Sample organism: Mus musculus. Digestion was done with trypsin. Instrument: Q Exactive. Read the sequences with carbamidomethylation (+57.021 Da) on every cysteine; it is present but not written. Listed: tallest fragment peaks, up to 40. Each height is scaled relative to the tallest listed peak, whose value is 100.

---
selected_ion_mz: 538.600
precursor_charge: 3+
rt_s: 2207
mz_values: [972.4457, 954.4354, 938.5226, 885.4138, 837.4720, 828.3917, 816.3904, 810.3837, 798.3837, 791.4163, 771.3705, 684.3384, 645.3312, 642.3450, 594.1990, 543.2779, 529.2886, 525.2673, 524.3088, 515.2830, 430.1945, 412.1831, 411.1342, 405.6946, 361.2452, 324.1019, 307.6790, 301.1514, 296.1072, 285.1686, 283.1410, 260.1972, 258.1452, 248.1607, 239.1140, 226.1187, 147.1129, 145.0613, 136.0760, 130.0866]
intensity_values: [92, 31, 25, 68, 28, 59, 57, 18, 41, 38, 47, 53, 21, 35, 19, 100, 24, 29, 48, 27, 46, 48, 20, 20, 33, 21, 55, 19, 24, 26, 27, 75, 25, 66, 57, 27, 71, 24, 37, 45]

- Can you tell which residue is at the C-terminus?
  Lysine (K).

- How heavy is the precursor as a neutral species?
  The neutral mass is 1612.778 Da, from (m/z − 1.00728) × 3.

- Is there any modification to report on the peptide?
  None to report.

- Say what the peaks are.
  147.1129 is y1 | 248.1607 is y2 | 361.2452 is y3 | 524.3088 is y4 | 684.3384 is y5 | 771.3705 is y6 | 828.3917 is y7 | 885.4138 is y8 | 972.4457 is y9 | 301.1514 is b3 | 430.1945 is b4 | 543.2779 is b5 | 642.3450 is b6 | 130.0866 is y1-NH3 | 810.3837 is y7-H2O | 405.6946 is y7-H2O++ | 954.4354 is y9-H2O | 283.1410 is b3-H2O | 412.1831 is b4-H2O | 525.2673 is b5-H2O | 145.0613 is a2 | 515.2830 is a5 | 258.1452 is int KE | 296.1072 is int CY-CO | 324.1019 is int CY | 411.1342 is int SCY | 136.0760 is Y immonium

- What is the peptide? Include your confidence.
  GDKELVSGGSCYITK [0.99]

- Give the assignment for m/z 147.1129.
  m/z 147.1129 is identified as y1, representing the last residue (K), charge 1+.

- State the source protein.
  Titin (Ttn, A2ASS6), residues 5130 to 5144.

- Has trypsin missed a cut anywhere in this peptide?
  1 missed: after K3.